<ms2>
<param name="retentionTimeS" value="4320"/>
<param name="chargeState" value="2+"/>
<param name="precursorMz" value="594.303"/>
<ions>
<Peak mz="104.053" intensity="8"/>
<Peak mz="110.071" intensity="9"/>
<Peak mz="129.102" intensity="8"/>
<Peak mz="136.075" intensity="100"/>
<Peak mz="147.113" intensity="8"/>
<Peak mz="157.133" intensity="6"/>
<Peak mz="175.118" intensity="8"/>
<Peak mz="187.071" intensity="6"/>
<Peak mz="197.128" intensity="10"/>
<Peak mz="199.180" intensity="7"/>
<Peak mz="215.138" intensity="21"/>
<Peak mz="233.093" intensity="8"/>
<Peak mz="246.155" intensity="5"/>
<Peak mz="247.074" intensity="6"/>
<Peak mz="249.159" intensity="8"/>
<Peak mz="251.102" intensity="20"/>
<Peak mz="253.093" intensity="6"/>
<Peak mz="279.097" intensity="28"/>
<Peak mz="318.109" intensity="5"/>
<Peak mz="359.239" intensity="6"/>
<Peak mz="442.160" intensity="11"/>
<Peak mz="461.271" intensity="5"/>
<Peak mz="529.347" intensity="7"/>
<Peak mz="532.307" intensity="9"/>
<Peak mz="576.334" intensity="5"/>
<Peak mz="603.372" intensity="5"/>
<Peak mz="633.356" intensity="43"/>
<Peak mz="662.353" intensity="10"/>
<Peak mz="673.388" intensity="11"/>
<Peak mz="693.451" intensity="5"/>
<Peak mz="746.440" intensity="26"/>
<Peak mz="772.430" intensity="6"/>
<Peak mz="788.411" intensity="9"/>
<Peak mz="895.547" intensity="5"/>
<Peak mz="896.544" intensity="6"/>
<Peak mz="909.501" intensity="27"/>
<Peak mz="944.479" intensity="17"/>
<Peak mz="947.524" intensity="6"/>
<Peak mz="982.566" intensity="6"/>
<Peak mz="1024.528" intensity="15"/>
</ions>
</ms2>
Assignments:
147.11 → y1+
461.27 → y4+
532.31 → y5+
633.36 → y6+
746.44 → y7+
909.50 → y8+
1024.53 → y9+
279.10 → b2+
442.16 → b3+
129.10 → y1-H2O+
251.10 → a2+
197.13 → LT-H2O internal
215.14 → LT internal
136.08 → immonium Y
Peptide: YDYLTANSLK [firm]
Theoretical neutral mass: 1186.5870 Da
Bond coverage: 7 of 9
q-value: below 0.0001
From protein: site-specific DNA-methyltransferase (adenine-specific) (RL4665, Q1MA91)
Residues the ladder does not order: N7-L9

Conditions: Peptides were generated by digestion with trypsin. Measured on Orbitrap Exploris 480 (HCD).